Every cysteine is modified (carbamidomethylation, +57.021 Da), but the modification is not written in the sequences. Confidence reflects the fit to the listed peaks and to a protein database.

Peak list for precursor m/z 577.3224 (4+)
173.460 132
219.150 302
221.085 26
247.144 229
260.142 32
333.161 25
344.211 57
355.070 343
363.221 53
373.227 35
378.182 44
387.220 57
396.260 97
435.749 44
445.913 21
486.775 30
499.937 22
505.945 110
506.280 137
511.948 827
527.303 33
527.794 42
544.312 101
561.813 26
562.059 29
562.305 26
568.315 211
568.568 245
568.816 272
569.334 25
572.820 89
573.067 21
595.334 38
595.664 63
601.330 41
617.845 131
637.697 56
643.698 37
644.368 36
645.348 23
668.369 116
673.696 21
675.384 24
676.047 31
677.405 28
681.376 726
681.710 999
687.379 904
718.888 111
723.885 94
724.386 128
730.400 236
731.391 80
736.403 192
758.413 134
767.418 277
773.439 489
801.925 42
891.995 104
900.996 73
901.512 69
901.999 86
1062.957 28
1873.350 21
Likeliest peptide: VFMKPGLPTTFATLDIDGVRK
How sure: high
Mods: none
Molecular formula: C106H172N26O29S
Error: +4.4 ppm
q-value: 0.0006
Protein match: Gephyrin (Gphn, Q8BUV3)
Species: Mus musculus
Order not fixed by the main ion series: P5-L7, A12-D15, I16-K21
Annotation:
173.460 132 n/a
219.150 302 a2
221.085 26 n/a
247.144 229 b2
260.142 32 internal-MK
333.161 25 n/a
344.211 57 y6^2
355.070 343 n/a
363.221 53 n/a
373.227 35 n/a
378.182 44 b3
387.220 57 b7^2
396.260 97 internal-KPGL
435.749 44 b8^2
445.913 21 y12^3
486.775 30 n/a
499.937 22 n/a
505.945 110 n/a
506.280 137 b4
511.948 827 y14^3
527.303 33 n/a
527.794 42 b10-H2O^2
544.312 101 y10^2
561.813 26 n/a
562.059 29 n/a
562.305 26 n/a
568.315 211 n/a
568.568 245 n/a
568.816 272 n/a
569.334 25 n/a
572.820 89 precursor-H2O^4
573.067 21 precursor-NH3^4
595.334 38 n/a
595.664 63 n/a
601.330 41 b11-H2O^2
617.845 131 y11^2
637.697 56 n/a
643.698 37 y18^3
644.368 36 n/a
645.348 23 n/a
668.369 116 y12^2
673.696 21 n/a
675.384 24 n/a
676.047 31 n/a
677.405 28 n/a
681.376 726 n/a
681.710 999 n/a
687.379 904 y19^3
718.888 111 y13^2
723.885 94 n/a
724.386 128 n/a
730.400 236 n/a
731.391 80 n/a
736.403 192 y20^3
758.413 134 y14-H2O^2
767.418 277 y14^2
773.439 489 b7
801.925 42 n/a
891.995 104 y17-H2O^2
900.996 73 y17^2
901.512 69 n/a
901.999 86 n/a
1062.957 28 n/a
1873.350 21 n/a

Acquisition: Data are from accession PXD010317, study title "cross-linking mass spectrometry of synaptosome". The sample under study is from Mus musculus. Conditions of this sample: run type: fraction series; strain: C57BL/6; material: cerebellum; extract: synaptosome fraction; treatment: DSSO cross-linking; fraction: SCX fraction 17. Digestion: trypsin. Run on LTQ Orbitrap Elite, fragmented with CID.